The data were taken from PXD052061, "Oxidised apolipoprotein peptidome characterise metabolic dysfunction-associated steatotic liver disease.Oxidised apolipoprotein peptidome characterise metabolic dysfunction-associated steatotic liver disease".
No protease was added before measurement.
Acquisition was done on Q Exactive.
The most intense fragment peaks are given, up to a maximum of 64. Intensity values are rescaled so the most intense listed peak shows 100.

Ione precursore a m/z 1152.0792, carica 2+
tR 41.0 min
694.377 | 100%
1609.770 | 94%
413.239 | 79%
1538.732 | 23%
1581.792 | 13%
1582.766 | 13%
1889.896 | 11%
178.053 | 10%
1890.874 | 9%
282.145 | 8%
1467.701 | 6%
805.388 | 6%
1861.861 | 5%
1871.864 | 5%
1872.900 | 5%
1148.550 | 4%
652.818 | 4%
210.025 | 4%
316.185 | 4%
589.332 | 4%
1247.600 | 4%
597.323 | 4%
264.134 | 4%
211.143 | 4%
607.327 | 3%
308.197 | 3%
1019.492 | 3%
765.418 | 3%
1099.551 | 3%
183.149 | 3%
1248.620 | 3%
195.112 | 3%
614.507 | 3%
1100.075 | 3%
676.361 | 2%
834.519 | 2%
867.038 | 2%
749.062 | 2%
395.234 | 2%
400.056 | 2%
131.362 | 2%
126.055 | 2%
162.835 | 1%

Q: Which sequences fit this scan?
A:
1. (pyro)-QLRPEHFQEVGYAAPPSPPLS | 99%

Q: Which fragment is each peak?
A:
| m/z | ion |
|---|---|
| 183.15 | internal PL-28 |
| 195.11 | internal PP |
| 211.14 | internal PL |
| 264.13 | internal PPS-18 |
| 282.15 | internal PPS |
| 308.20 | internal PPL |
| 316.19 | y3 |
| 395.23 | y4-18 |
| 413.24 | y4 |
| 589.33 | internal PPSPPL |
| 597.32 | y6 |
| 607.33 | b5 |
| 652.82 | b11^2 |
| 676.36 | y7-18 |
| 694.38 | y7 |
| 765.42 | y8 |
| 805.39 | b14^2 |
| 1019.49 | b8 |
| 1099.55 | b20^2 |
| 1148.55 | b9 |
| 1247.60 | b10 |
| 1467.70 | b12 |
| 1538.73 | b13 |
| 1609.77 | b14 |
| 1872.90 | b17-18 |

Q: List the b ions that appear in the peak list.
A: b5, b8, b9, b10, b11, b12, b13, b14 and b20.

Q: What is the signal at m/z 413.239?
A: The m/z 413.239 peak is y4, meaning the last 4 residues (PPLS), charge 1+.

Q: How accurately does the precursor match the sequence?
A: The theoretical m/z is 1152.0764, which gives an error of +2.4 ppm.